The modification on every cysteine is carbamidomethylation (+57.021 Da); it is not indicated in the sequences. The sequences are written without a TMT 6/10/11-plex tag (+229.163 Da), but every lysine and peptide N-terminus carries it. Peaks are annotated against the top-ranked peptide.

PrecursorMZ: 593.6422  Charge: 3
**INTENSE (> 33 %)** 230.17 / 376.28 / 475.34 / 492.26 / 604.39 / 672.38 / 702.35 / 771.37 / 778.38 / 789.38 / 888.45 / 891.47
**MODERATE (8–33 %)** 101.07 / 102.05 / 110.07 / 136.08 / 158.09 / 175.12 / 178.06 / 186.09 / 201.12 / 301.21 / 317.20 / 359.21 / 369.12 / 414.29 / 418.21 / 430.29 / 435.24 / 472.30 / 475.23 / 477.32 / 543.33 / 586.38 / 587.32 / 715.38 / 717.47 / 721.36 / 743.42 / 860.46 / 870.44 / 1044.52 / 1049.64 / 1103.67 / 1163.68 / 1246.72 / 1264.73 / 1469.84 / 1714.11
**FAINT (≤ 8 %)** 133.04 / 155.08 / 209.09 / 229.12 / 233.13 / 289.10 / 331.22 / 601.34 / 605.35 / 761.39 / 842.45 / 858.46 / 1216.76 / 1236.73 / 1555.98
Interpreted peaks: y1 +R = 175.12 | y3 +PY = 435.24 | y4 +G = 492.26 | y6 +QT = 721.36 | y7 +G = 778.38 | y8 +L = 891.47 | b1 +E = 359.21 | b2 +I = 472.30 | b3 +D = 587.32 | b4 +D = 702.35 | b5 +S = 789.38 | b6 +V = 888.45 | y1-NH3 = 158.09 | y3-NH3 = 418.21 | y4-NH3 = 475.23 | b5-H2O = 771.37 | b6-H2O = 870.44 | a1 = 331.22 | a5 = 761.39 | a6 = 860.46 | GP internal = 155.08 | GQ internal = 186.09 | ID-CO internal = 201.12 | ID internal = 229.12 | immonium Q = 101.07 | immonium E = 102.05 | immonium Y = 136.08 | intact tag = 230.17
Best candidate: EIDDSVLGQTGPYR (prob. 0.99)
Modified residues: only the fixed ones
Chemical formula: C74[13C]4H124N19[15N]O27
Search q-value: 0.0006
From protein: Mitochondrial import inner membrane translocase subunit TIM44 (TIMM44, O43615)
Location: 189-202
Organism: Homo sapiens
Precursor neutral mass: 1777.905 Da
Residues the ladder does not order: Q9-T10, P12-Y13

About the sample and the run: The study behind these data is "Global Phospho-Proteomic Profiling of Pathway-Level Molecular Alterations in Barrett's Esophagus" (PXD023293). Material from Homo sapiens was analysed. Sample conditions: material: esophageal biopsy; multiplexed: Barrett's esophagus, paired adjacent normal and non-Barrett's control biopsies. The digest was prepared with trypsin. The instrument was Q Exactive HF-X. Fragment peaks have been charge-reduced to 1+ wherever their charge could be determined.